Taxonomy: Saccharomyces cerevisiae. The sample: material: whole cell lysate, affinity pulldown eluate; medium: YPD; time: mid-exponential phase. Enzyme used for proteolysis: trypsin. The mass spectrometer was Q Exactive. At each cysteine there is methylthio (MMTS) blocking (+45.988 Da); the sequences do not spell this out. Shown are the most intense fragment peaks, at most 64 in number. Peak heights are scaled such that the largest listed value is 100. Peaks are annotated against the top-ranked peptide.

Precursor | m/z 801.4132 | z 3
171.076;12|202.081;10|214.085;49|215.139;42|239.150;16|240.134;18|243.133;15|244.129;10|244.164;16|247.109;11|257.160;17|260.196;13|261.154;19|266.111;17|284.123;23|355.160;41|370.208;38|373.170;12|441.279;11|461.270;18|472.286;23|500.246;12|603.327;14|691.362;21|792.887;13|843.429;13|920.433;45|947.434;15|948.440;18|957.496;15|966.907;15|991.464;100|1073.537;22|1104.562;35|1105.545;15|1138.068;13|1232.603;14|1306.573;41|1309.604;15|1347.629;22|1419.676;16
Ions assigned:
* 239.150 = b2-H2O+
* 240.134 = b2-NH3+
* 257.160 = b2+
* 260.196 = y2+
* 441.279 = b4+
* 461.270 = y4+
* 691.362 = y6+
* 920.433 = y8+
* 991.464 = y9+
* 1073.537 = y20++
* 1104.562 = y10+
* 1232.603 = y11+
* 1347.629 = y12+
Peptide call: KQAIETANKADQLANDTENSLK [strong]
Mods: none; Calculated monoisotopic mass: 2401.2085 Da; Mass error: +3.9 ppm; Explained intensity: 39%; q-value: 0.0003; From protein: Import motor subunit, mitochondrial (SSC1, P0CS90); Observed mass: 2401.218 Da